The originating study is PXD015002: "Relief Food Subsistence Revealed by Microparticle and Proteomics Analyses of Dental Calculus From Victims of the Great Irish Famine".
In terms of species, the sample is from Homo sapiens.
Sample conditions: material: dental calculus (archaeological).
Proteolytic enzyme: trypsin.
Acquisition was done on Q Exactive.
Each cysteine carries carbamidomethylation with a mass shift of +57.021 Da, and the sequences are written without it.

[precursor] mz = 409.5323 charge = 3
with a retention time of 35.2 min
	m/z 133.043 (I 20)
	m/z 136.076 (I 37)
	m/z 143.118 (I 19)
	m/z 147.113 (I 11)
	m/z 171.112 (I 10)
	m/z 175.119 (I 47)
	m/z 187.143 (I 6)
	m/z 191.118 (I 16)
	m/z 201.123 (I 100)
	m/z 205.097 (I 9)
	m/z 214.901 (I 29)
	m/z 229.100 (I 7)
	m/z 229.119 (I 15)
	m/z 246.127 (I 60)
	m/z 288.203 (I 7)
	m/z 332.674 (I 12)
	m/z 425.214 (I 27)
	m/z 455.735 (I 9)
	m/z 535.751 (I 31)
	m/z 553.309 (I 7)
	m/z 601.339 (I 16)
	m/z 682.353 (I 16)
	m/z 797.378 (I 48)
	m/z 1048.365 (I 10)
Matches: {"GVCLN(deam)EKSYR": 0.99}
PTMs: deamidation on N5
Bond coverage: 7 of 9
Precursor neutral mass: 1225.575 Da
Stretches of unproven order: G1-V2, S8-Y9
Annotated peaks:
m/z 133.043: imm(C(cam))
m/z 136.076: imm(Y)
m/z 175.119: y1
m/z 201.123: internal LN(deam)-28
m/z 229.119: internal LN(deam)
m/z 332.674: y5-18(2+)
m/z 425.214: y3
m/z 455.735: y7(2+)
m/z 535.751: y8(2+)
m/z 553.309: y4
m/z 682.353: y5
m/z 797.378: y6